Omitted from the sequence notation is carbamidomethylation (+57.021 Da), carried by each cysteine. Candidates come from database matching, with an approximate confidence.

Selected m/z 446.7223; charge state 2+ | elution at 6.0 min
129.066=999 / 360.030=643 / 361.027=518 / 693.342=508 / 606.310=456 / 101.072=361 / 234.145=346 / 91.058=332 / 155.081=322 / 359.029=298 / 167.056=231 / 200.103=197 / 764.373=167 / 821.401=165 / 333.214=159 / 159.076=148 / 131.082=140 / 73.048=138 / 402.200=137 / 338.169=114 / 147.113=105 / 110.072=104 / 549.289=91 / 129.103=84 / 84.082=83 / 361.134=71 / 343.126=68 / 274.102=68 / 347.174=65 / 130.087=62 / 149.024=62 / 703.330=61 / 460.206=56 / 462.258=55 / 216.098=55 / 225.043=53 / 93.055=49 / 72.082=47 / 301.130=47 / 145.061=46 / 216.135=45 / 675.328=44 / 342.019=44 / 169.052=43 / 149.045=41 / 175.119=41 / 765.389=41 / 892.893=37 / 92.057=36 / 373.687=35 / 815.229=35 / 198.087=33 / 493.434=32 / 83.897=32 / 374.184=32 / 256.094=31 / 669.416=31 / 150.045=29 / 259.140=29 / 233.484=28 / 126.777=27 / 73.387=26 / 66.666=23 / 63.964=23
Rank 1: AGASGSEVSK, confident, 99%
Error: +0.3 ppm; Share of listed intensity explained: 58%; Backbone bonds with an ion: 9 of 9; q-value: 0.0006; Precursor neutral mass: 891.430 Da; Termini: one end was not made by the enzyme; Order not shown by the fragments: none
Peak annotations: 72.082 -> imm(V) | 84.082 -> imm(K-NH3) | 101.072 -> a2+ | 129.066 -> b2+ | 129.103 -> y1-H2O+ | 130.087 -> y1-NH3+ | 131.082 -> int. AS-CO | 145.061 -> int. SG | 147.113 -> y1+ | 159.076 -> int. AS | 198.087 -> int. GAS-H2O | 200.103 -> b3+ | 216.098 -> int. GAS | 216.135 -> y2-H2O+ | 234.145 -> y2+ | 256.094 -> int. GSE-H2O | 274.102 -> int. GSE | 333.214 -> y3+ | 338.169 -> y7-H2O++ | 347.174 -> y7++ | 361.134 -> int. SGSE | 373.687 -> y8-H2O++ | 374.184 -> y8-NH3++ | 402.200 -> y9-H2O++ | 462.258 -> y4+ | 549.289 -> y5+ | 606.310 -> y6+ | 675.328 -> y7-H2O+ | 693.342 -> y7+ | 764.373 -> y8+ | 821.401 -> y9+

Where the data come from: The enzyme used for digestion was trypsin. Fragmentation = HCD.